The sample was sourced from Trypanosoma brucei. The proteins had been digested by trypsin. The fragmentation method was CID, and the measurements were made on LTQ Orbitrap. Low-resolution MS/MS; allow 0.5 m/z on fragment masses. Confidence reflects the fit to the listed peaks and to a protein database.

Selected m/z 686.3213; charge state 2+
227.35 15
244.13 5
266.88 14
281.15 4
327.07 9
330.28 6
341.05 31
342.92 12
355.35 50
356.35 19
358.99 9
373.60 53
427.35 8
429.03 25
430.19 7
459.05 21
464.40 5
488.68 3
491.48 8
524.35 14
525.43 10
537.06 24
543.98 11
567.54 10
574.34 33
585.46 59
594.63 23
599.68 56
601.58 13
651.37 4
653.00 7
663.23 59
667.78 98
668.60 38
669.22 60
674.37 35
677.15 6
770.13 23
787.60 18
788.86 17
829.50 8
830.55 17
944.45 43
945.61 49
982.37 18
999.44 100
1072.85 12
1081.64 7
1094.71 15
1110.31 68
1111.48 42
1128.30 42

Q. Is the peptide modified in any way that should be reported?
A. No.

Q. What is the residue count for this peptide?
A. The peptide has 13 residues.

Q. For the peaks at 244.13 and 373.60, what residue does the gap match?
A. A residue mass of 129.04, that of glutamate (E), matches the observed gap of 129.47.

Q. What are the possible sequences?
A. VAEQNGSTPDEPK
Confidence: 99%

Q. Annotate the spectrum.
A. {"y(2)": 244.13, "y(3)": 373.60, "y(5)": 585.46, "y(8)": 830.55, "y(9)": 944.45, "y(10)": 1072.85, "y(10)^2": 537.06, "y(11)^2": 601.58, "b(8)": 787.60, "b(10)": 999.44, "y(2)-NH3": 227.35, "y(5)-H2O": 567.54, "b(5)-H2O": 524.35}

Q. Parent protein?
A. RNA helicase (Tb05.45E22.770, Q57Z07), residues 219 to 231.

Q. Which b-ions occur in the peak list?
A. b8 and b10.

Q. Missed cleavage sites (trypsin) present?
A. No missed cleavages.

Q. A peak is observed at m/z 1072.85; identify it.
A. The ion at m/z 1072.85 is y(10), corresponding to the last 10 residues (QNGSTPDEPK), charge 1+.